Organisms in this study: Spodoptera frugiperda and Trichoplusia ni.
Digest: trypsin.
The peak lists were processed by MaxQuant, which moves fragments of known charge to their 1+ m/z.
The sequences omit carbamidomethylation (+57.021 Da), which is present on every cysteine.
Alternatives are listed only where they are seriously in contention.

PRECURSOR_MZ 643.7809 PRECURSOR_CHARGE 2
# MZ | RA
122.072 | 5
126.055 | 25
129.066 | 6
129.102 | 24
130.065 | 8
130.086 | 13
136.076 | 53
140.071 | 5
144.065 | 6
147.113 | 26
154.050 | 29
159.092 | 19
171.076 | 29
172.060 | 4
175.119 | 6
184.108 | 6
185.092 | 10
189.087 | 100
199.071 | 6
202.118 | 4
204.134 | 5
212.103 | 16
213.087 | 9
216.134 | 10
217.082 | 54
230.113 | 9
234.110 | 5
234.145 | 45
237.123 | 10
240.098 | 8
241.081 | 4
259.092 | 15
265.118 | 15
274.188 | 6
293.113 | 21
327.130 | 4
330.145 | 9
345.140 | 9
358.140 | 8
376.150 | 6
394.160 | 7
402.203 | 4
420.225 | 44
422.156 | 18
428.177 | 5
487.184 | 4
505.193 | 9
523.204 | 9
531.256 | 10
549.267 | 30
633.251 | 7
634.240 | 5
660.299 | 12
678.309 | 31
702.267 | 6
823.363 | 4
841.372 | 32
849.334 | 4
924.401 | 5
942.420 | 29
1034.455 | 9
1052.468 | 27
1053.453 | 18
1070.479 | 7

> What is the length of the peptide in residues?
The peptide is 10 residues long.

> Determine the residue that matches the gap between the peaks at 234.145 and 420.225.
The separation is 186.080, consistent with tryptophan (W) at residue mass 186.079.

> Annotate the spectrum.
129.102 is y1-H2O, 130.086 is y1-NH3, 136.076 is Y immonium, 147.113 is y1, 159.092 is W immonium, 189.087 is a2, 199.071 is b2-H2O, 202.118 is int QT-CO, 212.103 is int QT-H2O, 216.134 is y2-H2O, 217.082 is b2, 230.113 is int QT, 234.145 is y2, 237.123 is int TY-CO, 241.081 is int EE-H2O, 259.092 is int EE, 265.118 is int TY, 293.113 is int YE, 327.130 is b3-H2O, 345.140 is b3, 376.150 is int TYE-H2O, 394.160 is int TYE, 420.225 is y3, 422.156 is int YEE, 428.177 is b4-H2O, 523.204 is int TYEE, 531.256 is y4-H2O, 549.267 is y4, 660.299 is y5-H2O, 678.309 is y5, 823.363 is y6-H2O, 841.372 is y6, 924.401 is y7-H2O, 942.420 is y7, 1052.468 is y8-H2O, 1053.453 is y8-NH3, 1070.479 is y8

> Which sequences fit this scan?
SEQTYEEWSK (99%)

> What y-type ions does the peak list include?
y1, y2, y3, y4, y5, y6, y7 and y8.

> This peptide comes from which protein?
Ecdysteroid-phosphate phosphatase (SFRICE_004568, A0A2H1V2K6, Spodoptera frugiperda), residues 406 to 415 (other genes whose proteins hold it: 1).

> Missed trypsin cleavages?
Zero.

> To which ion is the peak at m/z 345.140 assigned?
The m/z 345.140 peak is b3, meaning the first 3 residues (SEQ), charge 1+.